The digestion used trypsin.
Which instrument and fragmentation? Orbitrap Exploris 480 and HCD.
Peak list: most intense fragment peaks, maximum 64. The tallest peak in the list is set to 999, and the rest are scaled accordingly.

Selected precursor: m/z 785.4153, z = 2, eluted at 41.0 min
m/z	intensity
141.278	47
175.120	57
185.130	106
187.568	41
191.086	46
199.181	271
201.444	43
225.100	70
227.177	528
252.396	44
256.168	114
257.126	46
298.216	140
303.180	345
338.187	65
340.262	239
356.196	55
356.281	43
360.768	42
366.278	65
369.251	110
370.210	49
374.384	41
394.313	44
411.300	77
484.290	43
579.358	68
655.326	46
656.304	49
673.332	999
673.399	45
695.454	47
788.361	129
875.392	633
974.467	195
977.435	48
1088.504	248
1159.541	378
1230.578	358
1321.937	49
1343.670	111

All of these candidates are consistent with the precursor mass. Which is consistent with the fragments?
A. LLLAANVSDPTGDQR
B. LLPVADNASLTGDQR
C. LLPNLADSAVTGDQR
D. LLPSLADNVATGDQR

A fits best. Ion types: b and y; matched: 14 for A, 4 for B, 4 for C and 4 for D.

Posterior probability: 99%
Annotated peaks:
y1 175.120
int. LA 185.130
a2 199.181
b2 227.177
int. LAA 256.168
int. AAN 257.126
int. LLA 298.216
y2 303.180
b3 340.262
int. AANV 356.196
int. LLAA 369.251
int. LAAN 370.210
b4 411.300
b6-17 579.358
y6-18 655.326
y6-17 656.304
y6 673.332
b7 695.454
y7 788.361
y8 875.392
y9 974.467
y10 1088.504
y11 1159.541
y12 1230.578
y13 1343.670